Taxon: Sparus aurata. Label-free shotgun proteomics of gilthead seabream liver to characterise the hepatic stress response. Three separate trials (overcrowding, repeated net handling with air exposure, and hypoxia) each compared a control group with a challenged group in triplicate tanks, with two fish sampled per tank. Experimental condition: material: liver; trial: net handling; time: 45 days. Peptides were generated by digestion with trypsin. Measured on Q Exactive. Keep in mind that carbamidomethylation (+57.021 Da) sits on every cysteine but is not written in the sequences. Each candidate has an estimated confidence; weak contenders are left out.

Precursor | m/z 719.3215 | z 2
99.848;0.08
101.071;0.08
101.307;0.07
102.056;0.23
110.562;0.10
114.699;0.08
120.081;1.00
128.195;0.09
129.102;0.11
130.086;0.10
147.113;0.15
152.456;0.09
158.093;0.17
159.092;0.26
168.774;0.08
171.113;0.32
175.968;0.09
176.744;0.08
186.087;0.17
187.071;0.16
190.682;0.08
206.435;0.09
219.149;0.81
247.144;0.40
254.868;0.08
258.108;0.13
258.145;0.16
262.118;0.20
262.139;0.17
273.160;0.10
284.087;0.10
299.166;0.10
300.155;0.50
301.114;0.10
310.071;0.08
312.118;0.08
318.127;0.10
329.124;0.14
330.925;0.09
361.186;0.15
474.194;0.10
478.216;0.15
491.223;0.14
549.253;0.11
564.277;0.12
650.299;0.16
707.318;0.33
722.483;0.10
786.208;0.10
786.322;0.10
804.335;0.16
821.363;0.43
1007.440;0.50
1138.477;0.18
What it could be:
  LGEMWNGTASEDK	0.99
Modified residues: none; Monoisotopic mass: 1436.6242 Da; Intensity explained: 39%; Cleavages seen: 10 of 12; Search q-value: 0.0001; Protein: High mobility group-T protein-like (LOC115594324, A0A671YGC2); Taxon: Sparus aurata; Neutral mass: 1436.628 Da
Peaks accounted for: 300.155 is b(3), 1007.440 is y(9), 821.363 is y(8), 707.318 is y(7), 171.113 is b(2), 159.092 is immonium W, 102.056 is immonium E, 1138.477 is y(10), 262.139 is y(2), 804.335 is y(8)-NH3, 650.299 is y(6), 478.216 is y(4), 147.113 is y(1), 129.102 is y(1)-H2O, 549.253 is y(5), 130.086 is y(1)-NH3